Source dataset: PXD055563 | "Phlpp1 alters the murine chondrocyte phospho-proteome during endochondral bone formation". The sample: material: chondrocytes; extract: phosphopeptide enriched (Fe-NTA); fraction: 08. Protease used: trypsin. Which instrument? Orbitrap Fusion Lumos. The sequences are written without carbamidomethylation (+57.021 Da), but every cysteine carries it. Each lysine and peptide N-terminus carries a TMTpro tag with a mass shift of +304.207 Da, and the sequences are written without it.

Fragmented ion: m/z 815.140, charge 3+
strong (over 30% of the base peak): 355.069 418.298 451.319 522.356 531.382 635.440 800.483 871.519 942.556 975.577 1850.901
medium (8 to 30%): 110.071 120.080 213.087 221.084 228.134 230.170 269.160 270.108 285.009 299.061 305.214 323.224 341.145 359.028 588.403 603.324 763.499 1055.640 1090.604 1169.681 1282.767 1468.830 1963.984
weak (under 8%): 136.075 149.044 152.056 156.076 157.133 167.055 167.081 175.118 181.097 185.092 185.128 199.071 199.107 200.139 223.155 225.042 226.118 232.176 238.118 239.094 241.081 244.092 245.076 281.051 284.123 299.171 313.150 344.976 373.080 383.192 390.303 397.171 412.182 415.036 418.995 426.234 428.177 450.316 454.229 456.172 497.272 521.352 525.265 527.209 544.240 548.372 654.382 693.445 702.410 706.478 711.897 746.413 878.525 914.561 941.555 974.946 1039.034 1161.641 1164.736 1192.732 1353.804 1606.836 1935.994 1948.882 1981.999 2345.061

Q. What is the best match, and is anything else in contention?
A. LLGPDAAINLADPDGALAK
Probability: 99%

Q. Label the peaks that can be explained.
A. 942.556 is b7; 871.519 is b6; 800.483 is b5; 451.319 is y1; 522.356 is y2; 975.577 is y7; 531.382 is b2; 418.298 is b1; 635.440 is y3; 588.403 is b3; 270.108 is int GPD; 1282.767 is b10; 763.499 is y5; 1055.640 is b8; 213.087 is int PD; 341.145 is int GPDA; 1169.681 is b9; 1468.830 is b12; 305.214 is tag ion; 228.134 is int IN; 1090.604 is y8; 878.525 is y6; 706.478 is y4; 200.139 is int IN-CO; 390.303 is a1; 299.171 is int AIN; 383.192 is int LGPD; 454.229 is int PDGAL; 284.123 is int PDA; 1353.804 is b11; 185.092 is int PD-CO; 1161.641 is y9; 914.561 is a7; 157.133 is int AI-CO; 244.092 is int DGA; 525.265 is int PDGALA; 185.128 is int AI

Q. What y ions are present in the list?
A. y1, y2, y3, y4, y5, y6, y7, y8 and y9.